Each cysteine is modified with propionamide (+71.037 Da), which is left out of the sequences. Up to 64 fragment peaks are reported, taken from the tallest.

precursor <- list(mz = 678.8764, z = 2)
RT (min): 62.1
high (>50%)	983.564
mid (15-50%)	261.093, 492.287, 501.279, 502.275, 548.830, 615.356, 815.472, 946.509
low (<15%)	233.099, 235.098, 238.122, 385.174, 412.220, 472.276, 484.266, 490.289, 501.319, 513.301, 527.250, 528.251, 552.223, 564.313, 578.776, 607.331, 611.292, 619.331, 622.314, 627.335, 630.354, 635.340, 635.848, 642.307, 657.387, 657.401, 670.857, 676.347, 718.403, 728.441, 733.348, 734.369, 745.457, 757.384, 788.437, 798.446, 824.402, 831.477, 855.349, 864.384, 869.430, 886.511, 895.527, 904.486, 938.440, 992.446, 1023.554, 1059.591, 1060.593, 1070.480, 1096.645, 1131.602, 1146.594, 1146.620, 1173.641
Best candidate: EMLPASLIQAQR, probability 99%
Modifications: none
Precursor error: +11.1 ppm
Intensity explained: 47%
Bonds covered: 7 of 11
From protein: 6-phosphogluconate dehydrogenase, decarboxylating (PGD, P52209)
Organism: Homo sapiens
Precursor neutral mass: 1355.738 Da
Peptide ends: one end was not made by the enzyme
Order not fixed by the main ion series: E1-M2, Q9-R12
Assigned peaks: a2 (233.099), b2 (261.093), y4-H2O (484.266), y9^2+ (492.287), y4 (502.275), y10^2+ (548.830), b6-H2O (611.292), y5 (615.356), y6 (728.441), y7-NH3 (798.446), y7 (815.472), y8 (886.511), y9 (983.564), y10 (1096.645)

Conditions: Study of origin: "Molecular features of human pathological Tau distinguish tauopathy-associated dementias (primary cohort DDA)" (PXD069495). Organism: Homo sapiens. Recorded for this sample: material: cerebral cortex; clinical group: Alzheimer disease; extract: sarkosyl-insoluble fraction. Proteins were subjected to digestion with trypsin. Acquired on timsTOF Pro.